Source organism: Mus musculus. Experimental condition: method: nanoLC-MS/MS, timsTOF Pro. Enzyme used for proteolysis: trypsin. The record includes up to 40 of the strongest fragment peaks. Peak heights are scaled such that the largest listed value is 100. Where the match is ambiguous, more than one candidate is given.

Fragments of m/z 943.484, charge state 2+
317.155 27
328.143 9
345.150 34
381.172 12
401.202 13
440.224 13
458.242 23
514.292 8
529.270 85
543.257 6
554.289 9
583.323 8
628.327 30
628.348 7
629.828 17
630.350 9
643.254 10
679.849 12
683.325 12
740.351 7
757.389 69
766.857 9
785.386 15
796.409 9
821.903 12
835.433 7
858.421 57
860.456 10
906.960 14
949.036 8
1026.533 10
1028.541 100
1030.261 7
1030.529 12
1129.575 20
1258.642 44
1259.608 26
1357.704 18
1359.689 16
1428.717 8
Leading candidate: (cam)-WTLAVETPAC(cam)TLELPK (weak)
Observed mass: 1884.953 Da
Peak labels: 1028.541 (y9) | 529.270 (b4) | 757.389 (b6) | 858.421 (b7) | 1258.642 (y11) | 345.150 (b2) | 317.155 (a2) | 458.242 (b3) | 1129.575 (y10) | 1357.704 (y12) | 629.828 (y11^2) | 440.224 (b3-H2O) | 401.202 (AVET internal) | 860.456 (y7) | 1026.533 (b9) | 1428.717 (y13) | 628.348 (b5) | 543.257 (PAC(cam)TL internal)